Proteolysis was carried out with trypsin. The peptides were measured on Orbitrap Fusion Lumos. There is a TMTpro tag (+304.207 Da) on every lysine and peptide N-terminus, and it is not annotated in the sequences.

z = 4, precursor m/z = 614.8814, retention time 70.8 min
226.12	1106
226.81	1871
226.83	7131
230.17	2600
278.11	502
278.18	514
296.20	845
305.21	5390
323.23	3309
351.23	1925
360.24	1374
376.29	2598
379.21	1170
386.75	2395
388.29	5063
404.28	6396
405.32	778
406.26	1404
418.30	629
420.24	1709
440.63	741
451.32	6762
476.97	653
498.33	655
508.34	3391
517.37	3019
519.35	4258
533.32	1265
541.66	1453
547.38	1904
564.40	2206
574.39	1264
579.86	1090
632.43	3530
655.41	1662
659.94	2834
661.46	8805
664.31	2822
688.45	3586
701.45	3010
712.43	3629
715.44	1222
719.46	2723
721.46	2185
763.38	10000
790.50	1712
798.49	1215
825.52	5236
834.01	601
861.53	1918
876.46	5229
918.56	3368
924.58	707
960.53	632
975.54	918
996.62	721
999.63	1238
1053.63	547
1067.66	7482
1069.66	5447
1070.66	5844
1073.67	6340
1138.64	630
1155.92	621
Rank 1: TLLSAAGYGPQKPLK, 0.99
Mods: only the fixed ones; Error: -0.8 ppm; Matched intensity: 33%; Bonds covered: 13 of 14; Order taken from the database: P10-Q11
Peaks accounted for: 451.32 is y1, 564.40 is y2, 661.46 is y3, 547.38 is y4^2, 659.94 is y6^2, 688.45 is y7^2, 798.49 is y9^2, 834.01 is y10^2, 406.26 is b1, 519.35 is b2, 632.43 is b3, 719.46 is b4, 790.50 is b5, 861.53 is b6, 918.56 is b7, 1138.64 is b9, 701.45 is b4-18, 278.11 is GYG internal, 715.44 is GPQK internal, 305.21 is intact tag